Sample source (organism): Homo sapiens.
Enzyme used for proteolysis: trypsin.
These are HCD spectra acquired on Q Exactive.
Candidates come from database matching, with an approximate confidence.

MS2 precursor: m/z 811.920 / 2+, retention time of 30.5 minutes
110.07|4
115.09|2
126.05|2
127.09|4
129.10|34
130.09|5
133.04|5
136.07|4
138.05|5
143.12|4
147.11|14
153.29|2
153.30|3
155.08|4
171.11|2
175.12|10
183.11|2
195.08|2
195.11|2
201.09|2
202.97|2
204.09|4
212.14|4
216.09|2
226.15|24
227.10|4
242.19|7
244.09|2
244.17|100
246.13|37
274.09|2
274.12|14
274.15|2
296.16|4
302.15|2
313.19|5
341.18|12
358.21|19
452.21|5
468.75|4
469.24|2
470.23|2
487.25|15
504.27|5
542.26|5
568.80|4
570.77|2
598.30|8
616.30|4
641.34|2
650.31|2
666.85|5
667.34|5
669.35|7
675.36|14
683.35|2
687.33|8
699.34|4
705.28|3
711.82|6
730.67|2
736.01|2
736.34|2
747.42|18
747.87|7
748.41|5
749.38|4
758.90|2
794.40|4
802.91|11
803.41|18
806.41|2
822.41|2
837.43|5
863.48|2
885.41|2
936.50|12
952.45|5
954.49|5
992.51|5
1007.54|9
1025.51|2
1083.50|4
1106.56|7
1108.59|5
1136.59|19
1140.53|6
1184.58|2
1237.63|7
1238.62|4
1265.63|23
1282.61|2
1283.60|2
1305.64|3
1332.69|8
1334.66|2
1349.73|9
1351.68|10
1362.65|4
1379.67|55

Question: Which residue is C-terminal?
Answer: Lysine (K).

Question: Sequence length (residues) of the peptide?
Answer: 15 amino acid residues.

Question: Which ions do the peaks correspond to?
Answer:
y2	244.17
b13	1379.67
a2	246.13
y1-H2O	129.10
y2-H2O	226.15
b12	1265.63
b11	1136.59
y3	358.21
precursor-NH3(2+)	803.41
y4	487.25
b2	274.12
y13(2+)	675.36
y1	147.11
b9	936.50
y3-NH3	341.18
precursor-H2O(2+)	802.91
a13	1351.68
y13	1349.73
b10	1007.54
b5	598.30
y13-NH3	1332.69
y6	687.33
a12	1237.63
b6	669.35
y9	954.49
b10(2+)	504.27
y13-NH3(2+)	666.85
b8	837.43
a1	133.04
a11	1108.59
y1-NH3	130.09
internal AV-CO	143.12
b13-NH3	1362.65
y5	616.30
b9(2+)	468.75
b11(2+)	568.80
b7-NH3	749.38
internal AE	201.09
y4-H2O	469.24
y4-NH3	470.23
y10	1025.51
internal EN	244.09
internal AV	171.11

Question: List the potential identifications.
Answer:
1. C[Carbamidomethyl]LPARAPAVAEENPK (0.99)

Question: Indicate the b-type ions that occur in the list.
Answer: b2, b5, b6, b8, b9, b10, b11, b12 and b13.

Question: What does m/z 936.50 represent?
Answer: The ion at m/z 936.50 is b9, corresponding to the first 9 residues (CLPARAPAV), charge 1+.